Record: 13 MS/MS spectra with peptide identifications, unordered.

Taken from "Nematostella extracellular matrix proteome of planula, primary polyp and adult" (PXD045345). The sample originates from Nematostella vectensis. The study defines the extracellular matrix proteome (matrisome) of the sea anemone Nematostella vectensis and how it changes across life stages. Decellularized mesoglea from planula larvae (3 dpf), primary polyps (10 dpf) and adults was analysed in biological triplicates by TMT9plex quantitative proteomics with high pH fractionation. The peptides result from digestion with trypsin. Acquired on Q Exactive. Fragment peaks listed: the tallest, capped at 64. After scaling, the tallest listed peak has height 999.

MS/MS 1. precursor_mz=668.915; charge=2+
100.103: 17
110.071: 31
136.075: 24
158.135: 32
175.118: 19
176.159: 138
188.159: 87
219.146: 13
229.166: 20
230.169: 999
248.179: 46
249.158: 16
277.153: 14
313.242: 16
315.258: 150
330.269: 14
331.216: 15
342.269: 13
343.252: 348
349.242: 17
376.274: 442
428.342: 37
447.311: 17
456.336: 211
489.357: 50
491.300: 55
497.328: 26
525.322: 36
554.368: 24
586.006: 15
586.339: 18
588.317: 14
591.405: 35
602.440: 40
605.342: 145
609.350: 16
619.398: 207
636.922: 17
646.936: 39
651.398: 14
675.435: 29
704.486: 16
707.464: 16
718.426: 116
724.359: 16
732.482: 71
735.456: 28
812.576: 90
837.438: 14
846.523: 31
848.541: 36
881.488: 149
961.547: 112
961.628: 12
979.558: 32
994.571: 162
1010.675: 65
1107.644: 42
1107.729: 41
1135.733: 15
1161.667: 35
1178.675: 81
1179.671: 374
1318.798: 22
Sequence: (tmt)-LLYINDK(tmt) (near certain)
Matched intensity: 66% | Backbone bonds with an ion: 6 of 6 | Source protein: Peptidase S9 prolyl oligopeptidase catalytic domain-containing protein (NEMVEDRAFT_v1g163628, A7RWV1)
Peaks accounted for:
| m/z | ion |
|---|---|
| 136.075 | immonium Y |
| 230.169 | tag ion |
| 249.158 | int LY-CO |
| 277.153 | int LY |
| 315.258 | a1 |
| 343.252 | b1 |
| 376.274 | y1 |
| 428.342 | a2 |
| 456.336 | b2 |
| 491.300 | y2 |
| 588.317 | y3-NH3 |
| 591.405 | a3 |
| 605.342 | y3 |
| 619.398 | b3 |
| 704.486 | a4 |
| 718.426 | y4 |
| 732.482 | b4 |
| 846.523 | b5 |
| 881.488 | y5 |
| 961.547 | b6 |
| 994.571 | y6 |

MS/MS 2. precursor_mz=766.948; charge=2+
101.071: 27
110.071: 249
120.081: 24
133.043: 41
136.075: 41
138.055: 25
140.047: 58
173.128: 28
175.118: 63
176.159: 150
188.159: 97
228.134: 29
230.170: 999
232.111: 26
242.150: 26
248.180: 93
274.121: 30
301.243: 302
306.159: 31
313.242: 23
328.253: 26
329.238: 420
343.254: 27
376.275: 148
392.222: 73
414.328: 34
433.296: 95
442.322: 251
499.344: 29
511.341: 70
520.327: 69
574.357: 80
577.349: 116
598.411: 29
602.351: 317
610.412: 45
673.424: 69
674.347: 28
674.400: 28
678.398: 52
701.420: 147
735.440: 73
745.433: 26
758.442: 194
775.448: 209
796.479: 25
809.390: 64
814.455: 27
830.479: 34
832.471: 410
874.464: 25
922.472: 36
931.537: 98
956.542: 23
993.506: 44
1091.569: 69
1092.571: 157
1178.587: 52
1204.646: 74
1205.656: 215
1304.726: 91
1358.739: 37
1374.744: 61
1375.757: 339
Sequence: (tmt)-VLC(cam)VGPTGSGK(tmt) (near certain)
Matched intensity: 62% | Backbone bonds with an ion: 10 of 10 | Source protein: Uncharacterized protein (NEMVEDRAFT_v1g100259, A7S0Y0)
Peaks accounted for:
| m/z | ion |
|---|---|
| 133.043 | immonium C(cam) |
| 230.170 | tag ion |
| 274.121 | int LC(cam) |
| 301.243 | a1 |
| 329.238 | b1 |
| 376.275 | y1 |
| 414.328 | a2 |
| 433.296 | y2 |
| 442.322 | b2 |
| 520.327 | y3 |
| 574.357 | a3 |
| 577.349 | y4 |
| 602.351 | b3 |
| 673.424 | a4 |
| 678.398 | y5 |
| 701.420 | b4 |
| 758.442 | b5 |
| 775.448 | y6 |
| 814.455 | y7-H2O |
| 832.471 | y7 |
| 931.537 | y8 |
| 956.542 | b7 |
| 1091.569 | y9 |
| 1204.646 | y10 |

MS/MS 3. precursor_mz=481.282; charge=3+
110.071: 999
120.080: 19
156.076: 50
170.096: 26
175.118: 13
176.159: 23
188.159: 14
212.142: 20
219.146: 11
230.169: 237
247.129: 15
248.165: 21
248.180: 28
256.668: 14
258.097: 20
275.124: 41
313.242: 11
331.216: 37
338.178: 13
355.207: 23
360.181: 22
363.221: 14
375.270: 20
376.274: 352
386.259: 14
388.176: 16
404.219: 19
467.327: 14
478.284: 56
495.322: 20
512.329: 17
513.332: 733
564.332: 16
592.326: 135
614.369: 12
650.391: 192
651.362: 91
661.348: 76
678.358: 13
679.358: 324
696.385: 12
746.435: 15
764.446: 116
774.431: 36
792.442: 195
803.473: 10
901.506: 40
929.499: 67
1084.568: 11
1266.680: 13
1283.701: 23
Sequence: (tmt)-TFNSLHHK(tmt) (near certain)
Matched intensity: 88% | Backbone bonds with an ion: 7 of 7 | Source protein: Elongation factor 1-gamma (NEMVEDRAFT_v1g178546, A7RIW1)
Peaks accounted for:
| m/z | ion |
|---|---|
| 110.071 | immonium H |
| 120.080 | immonium F |
| 230.169 | tag ion |
| 247.129 | int HH-CO |
| 275.124 | int HH |
| 331.216 | b1 |
| 338.178 | int SLH |
| 376.274 | y1 |
| 478.284 | b2 |
| 495.322 | y2-H2O |
| 513.332 | y2 |
| 564.332 | a3 |
| 592.326 | b3 |
| 650.391 | y3 |
| 651.362 | a4 |
| 661.348 | b4-H2O |
| 679.358 | b4 |
| 764.446 | a5 |
| 774.431 | b5-H2O |
| 792.442 | b5 |
| 901.506 | a6 |
| 929.499 | b6 |

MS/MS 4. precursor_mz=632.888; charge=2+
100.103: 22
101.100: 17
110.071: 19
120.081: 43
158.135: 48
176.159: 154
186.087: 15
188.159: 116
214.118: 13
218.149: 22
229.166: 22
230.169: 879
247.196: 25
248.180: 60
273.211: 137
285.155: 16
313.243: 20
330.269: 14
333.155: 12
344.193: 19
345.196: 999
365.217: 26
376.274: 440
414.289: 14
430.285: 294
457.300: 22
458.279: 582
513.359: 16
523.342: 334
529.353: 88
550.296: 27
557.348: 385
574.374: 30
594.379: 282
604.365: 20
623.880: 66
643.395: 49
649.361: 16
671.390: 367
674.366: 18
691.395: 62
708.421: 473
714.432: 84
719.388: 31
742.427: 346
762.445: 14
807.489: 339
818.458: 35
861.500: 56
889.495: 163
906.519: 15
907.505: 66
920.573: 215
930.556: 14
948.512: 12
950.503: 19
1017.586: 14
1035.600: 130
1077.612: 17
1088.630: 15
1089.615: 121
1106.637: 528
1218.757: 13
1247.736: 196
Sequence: (tmt)-DIVNAFK(tmt) (near certain)
Matched intensity: 76% | Backbone bonds with an ion: 6 of 6 | Source protein: Uncharacterized protein (NEMVEDRAFT_v1g207973, A7S7G4)
Peaks accounted for:
| m/z | ion |
|---|---|
| 120.081 | immonium F |
| 186.087 | int NA |
| 214.118 | int VN |
| 230.169 | tag ion |
| 285.155 | int VNA |
| 333.155 | int NAF |
| 345.196 | b1 |
| 376.274 | y1 |
| 430.285 | a2 |
| 458.279 | b2 |
| 523.342 | y2 |
| 529.353 | a3 |
| 557.348 | b3 |
| 594.379 | y3 |
| 623.880 | p-H2O^2 |
| 643.395 | a4 |
| 671.390 | b4 |
| 691.395 | y4-NH3 |
| 708.421 | y4 |
| 714.432 | a5 |
| 742.427 | b5 |
| 807.489 | y5 |
| 861.500 | a6 |
| 889.495 | b6 |
| 920.573 | y6 |

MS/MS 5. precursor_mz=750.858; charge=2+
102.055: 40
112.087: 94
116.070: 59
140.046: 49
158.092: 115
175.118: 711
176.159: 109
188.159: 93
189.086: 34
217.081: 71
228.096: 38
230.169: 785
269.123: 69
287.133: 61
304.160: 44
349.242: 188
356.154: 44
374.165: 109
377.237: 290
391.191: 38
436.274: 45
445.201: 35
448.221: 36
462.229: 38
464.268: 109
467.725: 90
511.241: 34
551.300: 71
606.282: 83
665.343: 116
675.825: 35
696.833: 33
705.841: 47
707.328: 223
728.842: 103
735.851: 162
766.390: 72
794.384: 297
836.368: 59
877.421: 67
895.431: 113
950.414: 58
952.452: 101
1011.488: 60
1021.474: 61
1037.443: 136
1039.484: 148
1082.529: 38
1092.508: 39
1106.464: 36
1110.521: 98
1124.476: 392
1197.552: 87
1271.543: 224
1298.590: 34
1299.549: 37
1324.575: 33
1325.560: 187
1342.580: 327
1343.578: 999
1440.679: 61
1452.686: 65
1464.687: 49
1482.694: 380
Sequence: (tmt)-FSSNETGSASER (near certain)
Matched intensity: 60% | Backbone bonds with an ion: 11 of 11 | Source protein: Death domain-containing protein (NEMVEDRAFT_v1g237924, A7RFT1)
Peaks accounted for:
| m/z | ion |
|---|---|
| 102.055 | immonium E |
| 112.087 | immonium R-NH3 |
| 158.092 | y1-NH3 |
| 175.118 | y1 |
| 189.086 | int SE-CO |
| 217.081 | int SE |
| 230.169 | tag ion |
| 287.133 | y2-NH3 |
| 304.160 | y2 |
| 349.242 | a1 |
| 374.165 | y3-NH3 |
| 377.237 | b1 |
| 391.191 | y3 |
| 436.274 | a2 |
| 445.201 | y4-NH3 |
| 462.229 | y4 |
| 464.268 | b2 |
| 551.300 | b3 |
| 606.282 | y6 |
| 665.343 | b4 |
| 707.328 | y7 |
| 766.390 | a5 |
| 794.384 | b5 |
| 836.368 | y8 |
| 877.421 | b6-H2O |
| 895.431 | b6 |
| 950.414 | y9 |
| 952.452 | b7 |
| 1011.488 | a8 |
| 1021.474 | b8-H2O |
| 1037.443 | y10 |
| 1039.484 | b8 |
| 1082.529 | a9 |
| 1092.508 | b9-H2O |
| 1106.464 | y11-H2O |
| 1110.521 | b9 |
| 1124.476 | y11 |
| 1197.552 | b10 |

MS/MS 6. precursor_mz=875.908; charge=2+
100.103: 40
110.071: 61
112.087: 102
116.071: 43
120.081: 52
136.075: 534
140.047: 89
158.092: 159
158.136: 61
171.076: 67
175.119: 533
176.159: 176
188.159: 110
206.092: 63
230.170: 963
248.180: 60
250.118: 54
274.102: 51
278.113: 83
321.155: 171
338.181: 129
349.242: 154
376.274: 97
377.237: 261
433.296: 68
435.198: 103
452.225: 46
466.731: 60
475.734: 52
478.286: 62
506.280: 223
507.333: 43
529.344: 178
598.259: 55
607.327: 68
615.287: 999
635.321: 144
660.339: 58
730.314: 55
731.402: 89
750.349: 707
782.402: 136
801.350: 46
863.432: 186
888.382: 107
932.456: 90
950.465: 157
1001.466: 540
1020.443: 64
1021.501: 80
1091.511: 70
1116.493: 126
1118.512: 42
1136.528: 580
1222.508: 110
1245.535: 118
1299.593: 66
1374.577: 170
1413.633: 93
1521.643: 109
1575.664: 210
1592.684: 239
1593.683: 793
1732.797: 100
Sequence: (tmt)-FEEDLSADYNYR (near certain)
Matched intensity: 71% | Backbone bonds with an ion: 11 of 11 | Source protein: AAA+ ATPase domain-containing protein (NEMVEDRAFT_v1g244806, A7SF03)
Peaks accounted for:
| m/z | ion |
|---|---|
| 112.087 | immonium R-NH3 |
| 120.081 | immonium F |
| 136.075 | immonium Y |
| 158.092 | y1-NH3 |
| 175.119 | y1 |
| 230.170 | tag ion |
| 250.118 | int YN-CO |
| 274.102 | int SAD |
| 278.113 | int YN |
| 321.155 | y2-NH3 |
| 338.181 | y2 |
| 349.242 | a1 |
| 377.237 | b1 |
| 435.198 | y3-NH3 |
| 452.225 | y3 |
| 478.286 | a2 |
| 506.280 | b2 |
| 598.259 | y4-NH3 |
| 607.327 | a3 |
| 615.287 | y4 |
| 635.321 | b3 |
| 730.314 | y5 |
| 750.349 | b4 |
| 801.350 | y6 |
| 863.432 | b5 |
| 888.382 | y7 |
| 932.456 | b6-H2O |
| 950.465 | b6 |
| 1001.466 | y8 |
| 1021.501 | b7 |
| 1116.493 | y9 |
| 1118.512 | b8-H2O |
| 1136.528 | b8 |
| 1245.535 | y10 |
| 1299.593 | b9 |
| 1374.577 | y11 |
| 1413.633 | b10 |

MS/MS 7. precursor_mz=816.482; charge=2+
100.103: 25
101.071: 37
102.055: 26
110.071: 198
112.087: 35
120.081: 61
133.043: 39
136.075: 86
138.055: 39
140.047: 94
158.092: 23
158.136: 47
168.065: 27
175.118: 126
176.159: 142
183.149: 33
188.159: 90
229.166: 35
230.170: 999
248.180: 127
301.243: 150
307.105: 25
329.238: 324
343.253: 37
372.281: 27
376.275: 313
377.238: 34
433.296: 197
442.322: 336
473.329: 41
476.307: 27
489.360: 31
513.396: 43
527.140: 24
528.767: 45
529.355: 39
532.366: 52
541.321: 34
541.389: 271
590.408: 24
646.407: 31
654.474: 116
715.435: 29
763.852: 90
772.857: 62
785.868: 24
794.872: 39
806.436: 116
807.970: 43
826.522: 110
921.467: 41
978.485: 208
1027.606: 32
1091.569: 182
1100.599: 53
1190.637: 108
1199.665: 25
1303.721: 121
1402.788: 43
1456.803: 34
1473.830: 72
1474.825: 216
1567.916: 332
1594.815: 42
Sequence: (tmt)-VLVLGDC(cam)NVGK(tmt) (near certain)
Matched intensity: 59% | Backbone bonds with an ion: 10 of 10 | Source protein: Uncharacterized protein (NEMVEDRAFT_v1g119894, A7SIS3)
Peaks accounted for:
| m/z | ion |
|---|---|
| 133.043 | immonium C(cam) |
| 230.170 | tag ion |
| 301.243 | a1 |
| 329.238 | b1 |
| 376.275 | y1 |
| 433.296 | y2 |
| 442.322 | b2 |
| 513.396 | a3 |
| 532.366 | y3 |
| 541.389 | b3 |
| 646.407 | y4 |
| 654.474 | b4 |
| 806.436 | y5 |
| 807.970 | p-NH3^2 |
| 826.522 | b6 |
| 921.467 | y6 |
| 978.485 | y7 |
| 1091.569 | y8 |
| 1100.599 | b8 |
| 1190.637 | y9 |
| 1199.665 | b9 |
| 1303.721 | y10 |

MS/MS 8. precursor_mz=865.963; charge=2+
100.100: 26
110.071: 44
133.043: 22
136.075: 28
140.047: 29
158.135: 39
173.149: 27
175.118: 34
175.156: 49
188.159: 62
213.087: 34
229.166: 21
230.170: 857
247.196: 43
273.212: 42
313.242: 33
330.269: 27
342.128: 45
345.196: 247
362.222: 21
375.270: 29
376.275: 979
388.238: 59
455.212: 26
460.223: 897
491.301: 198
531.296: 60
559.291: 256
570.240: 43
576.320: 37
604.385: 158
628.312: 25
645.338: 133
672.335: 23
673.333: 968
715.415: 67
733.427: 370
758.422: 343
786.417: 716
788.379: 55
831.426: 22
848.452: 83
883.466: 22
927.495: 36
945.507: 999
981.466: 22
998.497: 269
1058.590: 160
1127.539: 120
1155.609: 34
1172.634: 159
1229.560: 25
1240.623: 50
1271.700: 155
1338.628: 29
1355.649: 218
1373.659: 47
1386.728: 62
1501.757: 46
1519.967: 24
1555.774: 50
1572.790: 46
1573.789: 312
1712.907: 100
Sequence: (tmt)-DDVNLPDELDK(tmt) (near certain)
Matched intensity: 86% | Backbone bonds with an ion: 10 of 10 | Source protein: Calponin-homology (CH) domain-containing protein (NEMVEDRAFT_v1g239614, A7RNL3)
Peaks accounted for:
| m/z | ion |
|---|---|
| 213.087 | int PD |
| 230.170 | tag ion |
| 342.128 | int PDE |
| 345.196 | b1 |
| 376.275 | y1 |
| 455.212 | int LPDE |
| 460.223 | b2 |
| 491.301 | y2 |
| 531.296 | a3 |
| 559.291 | b3 |
| 570.240 | int PDELD |
| 604.385 | y3 |
| 645.338 | a4 |
| 673.333 | b4 |
| 715.415 | y4-H2O |
| 733.427 | y4 |
| 758.422 | a5 |
| 786.417 | b5 |
| 831.426 | y5-NH3 |
| 848.452 | y5 |
| 883.466 | b6 |
| 927.495 | y6-H2O |
| 945.507 | y6 |
| 981.466 | b7-NH3 |
| 998.497 | b7 |
| 1058.590 | y7 |
| 1127.539 | b8 |
| 1155.609 | y8-NH3 |
| 1172.634 | y8 |
| 1240.623 | b9 |
| 1271.700 | y9 |
| 1338.628 | b10-NH3 |
| 1355.649 | b10 |
| 1386.728 | y10 |

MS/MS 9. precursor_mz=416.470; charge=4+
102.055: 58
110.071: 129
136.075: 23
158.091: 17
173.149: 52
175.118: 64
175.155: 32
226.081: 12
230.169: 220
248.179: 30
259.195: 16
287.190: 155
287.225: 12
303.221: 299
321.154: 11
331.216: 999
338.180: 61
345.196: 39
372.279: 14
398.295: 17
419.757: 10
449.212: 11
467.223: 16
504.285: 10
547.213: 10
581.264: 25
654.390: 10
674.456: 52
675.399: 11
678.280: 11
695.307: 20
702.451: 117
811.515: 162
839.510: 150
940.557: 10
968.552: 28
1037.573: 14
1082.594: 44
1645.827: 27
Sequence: (tmt)-DK(tmt)HENNEYR (near certain)
Matched intensity: 42% | Backbone bonds with an ion: 8 of 8 | Source protein: poly(A)-specific ribonuclease (NEMVEDRAFT_v1g195293, A7T131)
Peaks accounted for:
| m/z | ion |
|---|---|
| 102.055 | immonium E |
| 110.071 | immonium H |
| 136.075 | immonium Y |
| 158.091 | y1-NH3 |
| 175.118 | y1 |
| 230.169 | tag ion |
| 321.154 | y2-NH3 |
| 338.180 | y2 |
| 345.196 | b1 |
| 449.212 | y3-H2O |
| 467.223 | y3 |
| 581.264 | y4 |
| 674.456 | a2 |
| 678.280 | y5-NH3 |
| 695.307 | y5 |
| 702.451 | b2 |
| 811.515 | a3 |
| 839.510 | b3 |
| 940.557 | a4 |
| 968.552 | b4 |
| 1082.594 | b5 |

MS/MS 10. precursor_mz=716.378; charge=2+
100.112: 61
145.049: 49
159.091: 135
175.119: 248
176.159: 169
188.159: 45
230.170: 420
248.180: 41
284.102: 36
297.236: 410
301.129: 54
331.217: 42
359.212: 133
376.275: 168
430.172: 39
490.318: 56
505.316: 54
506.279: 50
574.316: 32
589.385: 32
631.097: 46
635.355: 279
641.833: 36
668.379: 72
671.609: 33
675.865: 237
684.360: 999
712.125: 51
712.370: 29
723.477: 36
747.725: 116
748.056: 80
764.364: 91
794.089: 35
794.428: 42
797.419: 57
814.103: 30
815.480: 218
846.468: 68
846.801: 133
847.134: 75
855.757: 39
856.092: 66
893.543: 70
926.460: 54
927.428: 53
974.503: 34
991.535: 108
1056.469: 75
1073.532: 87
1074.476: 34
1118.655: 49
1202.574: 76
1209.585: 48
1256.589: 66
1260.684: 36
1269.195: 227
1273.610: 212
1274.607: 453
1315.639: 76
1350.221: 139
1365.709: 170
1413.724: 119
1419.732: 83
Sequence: (tmt)-EFEEYEK(tmt) (very likely)
Matched intensity: 18% | Backbone bonds with an ion: 6 of 6 | Source protein: WD repeat-containing protein 63 (NEMVEDRAFT_v1g221510, A7T2S2)
Peaks accounted for:
| m/z | ion |
|---|---|
| 230.170 | tag ion |
| 331.217 | a1 |
| 359.212 | b1 |
| 376.275 | y1 |
| 505.316 | y2 |
| 506.279 | b2 |
| 668.379 | y3 |
| 764.364 | b4 |
| 797.419 | y4 |
| 926.460 | y5 |
| 927.428 | b5 |
| 1056.469 | b6 |
| 1073.532 | y6 |

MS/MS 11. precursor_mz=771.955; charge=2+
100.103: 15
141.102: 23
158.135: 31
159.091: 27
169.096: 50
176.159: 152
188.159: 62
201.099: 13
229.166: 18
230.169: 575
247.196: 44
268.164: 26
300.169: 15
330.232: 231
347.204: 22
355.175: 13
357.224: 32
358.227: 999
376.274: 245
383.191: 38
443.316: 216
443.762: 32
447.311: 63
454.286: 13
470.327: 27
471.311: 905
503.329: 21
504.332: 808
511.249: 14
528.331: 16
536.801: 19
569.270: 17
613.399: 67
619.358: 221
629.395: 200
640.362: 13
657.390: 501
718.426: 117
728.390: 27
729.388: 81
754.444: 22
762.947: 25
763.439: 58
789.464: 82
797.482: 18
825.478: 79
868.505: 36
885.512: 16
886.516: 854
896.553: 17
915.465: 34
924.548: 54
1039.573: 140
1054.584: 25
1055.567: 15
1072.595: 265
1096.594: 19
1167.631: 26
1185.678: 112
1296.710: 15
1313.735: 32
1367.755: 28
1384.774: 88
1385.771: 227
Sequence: (tmt)-QIWPAVDGAK(tmt) (near certain)
Matched intensity: 87% | Backbone bonds with an ion: 9 of 9 | Source protein: Selenoprotein P N-terminal domain-containing protein (NEMVEDRAFT_v1g240662, A7RTX8)
Peaks accounted for:
| m/z | ion |
|---|---|
| 141.102 | int PA-CO |
| 159.091 | immonium W |
| 169.096 | int PA |
| 230.169 | tag ion |
| 268.164 | int PAV |
| 300.169 | int IW |
| 330.232 | a1 |
| 355.175 | int WPA |
| 358.227 | b1 |
| 376.274 | y1 |
| 383.191 | int PAVD |
| 443.316 | a2 |
| 443.762 | y7^2 |
| 447.311 | y2 |
| 454.286 | b2-NH3 |
| 471.311 | b2 |
| 504.332 | y3 |
| 511.249 | int PAVDGA |
| 536.801 | y8^2 |
| 619.358 | y4 |
| 629.395 | a3 |
| 640.362 | b3-NH3 |
| 657.390 | b3 |
| 718.426 | y5 |
| 754.444 | b4 |
| 762.947 | p-H2O^2 |
| 763.439 | p-NH3^2 |
| 789.464 | y6 |
| 797.482 | a5 |
| 825.478 | b5 |
| 868.505 | y7-H2O |
| 886.516 | y7 |
| 896.553 | a6 |
| 924.548 | b6 |
| 1039.573 | b7 |
| 1054.584 | y8-H2O |
| 1055.567 | y8-NH3 |
| 1072.595 | y8 |
| 1096.594 | b8 |
| 1167.631 | b9 |
| 1185.678 | y9 |

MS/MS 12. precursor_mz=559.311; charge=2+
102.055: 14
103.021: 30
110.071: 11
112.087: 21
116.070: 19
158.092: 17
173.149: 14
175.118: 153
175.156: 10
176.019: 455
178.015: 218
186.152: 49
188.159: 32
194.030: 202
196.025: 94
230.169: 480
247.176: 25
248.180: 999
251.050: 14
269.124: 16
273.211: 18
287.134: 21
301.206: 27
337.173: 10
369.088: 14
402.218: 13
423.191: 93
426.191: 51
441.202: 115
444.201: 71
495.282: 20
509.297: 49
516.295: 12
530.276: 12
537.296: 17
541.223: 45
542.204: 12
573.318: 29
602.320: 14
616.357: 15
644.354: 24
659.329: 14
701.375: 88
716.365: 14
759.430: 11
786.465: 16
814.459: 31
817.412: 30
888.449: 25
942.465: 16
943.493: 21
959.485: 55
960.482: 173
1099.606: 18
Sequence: (tmt)-ATNGAGLER (very likely)
Matched intensity: 26% | Backbone bonds with an ion: 8 of 8 | Source protein: Fibronectin type-III domain-containing protein (NEMVEDRAFT_v1g242265, A7S1W3)
Peaks accounted for:
| m/z | ion |
|---|---|
| 102.055 | immonium E |
| 112.087 | immonium R-NH3 |
| 158.092 | y1-NH3 |
| 175.118 | y1 |
| 230.169 | tag ion |
| 273.211 | a1 |
| 287.134 | y2-NH3 |
| 301.206 | b1 |
| 516.295 | b3 |
| 573.318 | b4 |
| 602.320 | y6 |
| 616.357 | a5 |
| 644.354 | b5 |
| 701.375 | b6 |
| 716.365 | y7 |
| 786.465 | a7 |
| 814.459 | b7 |
| 817.412 | y8 |
| 943.493 | b8 |

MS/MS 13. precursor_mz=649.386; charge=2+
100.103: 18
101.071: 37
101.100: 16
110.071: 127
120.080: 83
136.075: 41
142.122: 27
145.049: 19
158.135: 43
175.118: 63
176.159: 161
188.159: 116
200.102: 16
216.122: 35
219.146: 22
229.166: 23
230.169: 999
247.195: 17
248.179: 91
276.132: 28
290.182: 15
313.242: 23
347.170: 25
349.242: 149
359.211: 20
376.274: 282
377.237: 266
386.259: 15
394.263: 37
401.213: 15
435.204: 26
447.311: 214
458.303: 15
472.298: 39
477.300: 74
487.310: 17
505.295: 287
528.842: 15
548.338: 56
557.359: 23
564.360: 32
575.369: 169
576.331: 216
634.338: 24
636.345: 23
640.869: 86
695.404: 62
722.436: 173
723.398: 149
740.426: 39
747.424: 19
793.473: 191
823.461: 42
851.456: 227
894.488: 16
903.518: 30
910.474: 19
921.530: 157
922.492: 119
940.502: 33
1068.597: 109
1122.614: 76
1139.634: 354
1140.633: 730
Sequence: (tmt)-FQAFQAK(tmt) (near certain)
Matched intensity: 62% | Backbone bonds with an ion: 6 of 6 | Source protein: Eukaryotic translation initiation factor 3 subunit A (v1g190699, A7SK48)
Peaks accounted for:
| m/z | ion |
|---|---|
| 101.071 | immonium Q |
| 120.080 | immonium F |
| 200.102 | int QA |
| 230.169 | tag ion |
| 276.132 | int FQ |
| 347.170 | int QAF |
| 349.242 | a1 |
| 376.274 | y1 |
| 377.237 | b1 |
| 447.311 | y2 |
| 477.300 | a2 |
| 505.295 | b2 |
| 548.338 | a3 |
| 557.359 | y3-H2O |
| 575.369 | y3 |
| 576.331 | b3 |
| 640.869 | p-NH3^2 |
| 695.404 | a4 |
| 722.436 | y4 |
| 723.398 | b4 |
| 793.473 | y5 |
| 823.461 | a5 |
| 851.456 | b5 |
| 921.530 | y6 |
| 922.492 | b6 |